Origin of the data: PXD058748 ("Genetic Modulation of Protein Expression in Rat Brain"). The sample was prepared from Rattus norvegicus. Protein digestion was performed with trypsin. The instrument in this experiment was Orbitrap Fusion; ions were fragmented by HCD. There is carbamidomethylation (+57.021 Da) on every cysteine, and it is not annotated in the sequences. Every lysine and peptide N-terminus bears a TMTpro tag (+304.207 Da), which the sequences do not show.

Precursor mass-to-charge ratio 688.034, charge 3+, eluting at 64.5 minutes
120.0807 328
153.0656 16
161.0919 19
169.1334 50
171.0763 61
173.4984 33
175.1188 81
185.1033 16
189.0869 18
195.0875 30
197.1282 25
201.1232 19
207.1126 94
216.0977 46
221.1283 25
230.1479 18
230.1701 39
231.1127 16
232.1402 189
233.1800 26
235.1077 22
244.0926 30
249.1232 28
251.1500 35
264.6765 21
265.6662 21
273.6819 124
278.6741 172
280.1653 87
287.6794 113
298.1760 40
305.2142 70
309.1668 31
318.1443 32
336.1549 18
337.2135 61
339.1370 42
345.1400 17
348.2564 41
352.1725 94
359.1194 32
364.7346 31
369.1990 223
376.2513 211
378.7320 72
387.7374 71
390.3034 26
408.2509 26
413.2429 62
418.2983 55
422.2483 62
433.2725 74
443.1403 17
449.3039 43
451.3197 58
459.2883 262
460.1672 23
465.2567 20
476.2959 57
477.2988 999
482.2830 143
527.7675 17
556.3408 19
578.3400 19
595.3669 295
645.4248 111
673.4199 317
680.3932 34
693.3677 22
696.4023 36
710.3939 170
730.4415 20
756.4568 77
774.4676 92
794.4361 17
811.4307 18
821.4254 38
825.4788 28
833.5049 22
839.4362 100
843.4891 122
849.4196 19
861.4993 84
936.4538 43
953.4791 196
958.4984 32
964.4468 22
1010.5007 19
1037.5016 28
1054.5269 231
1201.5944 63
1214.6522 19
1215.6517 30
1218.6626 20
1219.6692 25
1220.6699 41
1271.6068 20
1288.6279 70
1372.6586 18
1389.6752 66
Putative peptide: ATPVTSFTNEDLLHGR 99%
PTMs: only the fixed ones
Calculated monoisotopic mass: 2061.0816 Da
Backbone bonds with an ion: 14 of 15
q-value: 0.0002
Organism: Rattus norvegicus
Order not fixed by the main ion series: P3-V4
Ions assigned: 477.2988 [b2]; 120.0807 [F immonium]; 673.4199 [b4]; 595.3669 [y5]; 459.2883 [b2-H2O]; 1054.5269 [y9]; 369.1990 [y3]; 376.2513 [b1]; 953.4791 [y8]; 232.1402 [y2]; 710.3939 [y6]; 482.2830 [y4]; 843.4891 [b6-H2O]; 645.4248 [a4]; 839.4362 [y7]; 352.1725 [y3-NH3]; 207.1126 [SF-CO internal]; 774.4676 [b5]; 280.1653 [TPV-H2O internal]; 861.4993 [b6]; 175.1188 [y1]; 756.4568 [b5-H2O]; 305.2142 [intact tag]; 1288.6279 [y11]; 1389.6752 [y12]; 1201.5944 [y10]; 171.0763 [TS-H2O internal]; 169.1334 [PV-CO internal]; 216.0977 [TN internal]; 449.3039 [a2]; 936.4538 [y8-NH3]; 348.2564 [a1]; 298.1760 [TPV internal]; 821.4254 [y7-H2O]; 251.1500 [LH internal]; 359.1194 [NED internal]; 318.1443 [TSF-H2O internal]; 195.0875 [HG internal]; 244.0926 [NE internal]; 1037.5016 [y9-NH3]; 249.1232 [FT internal]; 221.1283 [FT-CO internal]; 197.1282 [PV internal]; 460.1672 [TNED internal]; 833.5049 [a6]; 693.3677 [y6-NH3]; 235.1077 [SF internal]; 465.2567 [y4-NH3]; 1271.6068 [y11-NH3]; 201.1232 [VT internal]; 161.0919 [TS-CO internal]; 556.3408 [b3-H2O]; 578.3400 [y5-NH3]; 336.1549 [TSF internal]; 189.0869 [TS internal]; 1372.6586 [y12-NH3]; 527.7675 [y9^2+]; 345.1400 [TNE internal]; 231.1127 [FT-H2O internal]; 185.1033 [y3^2+]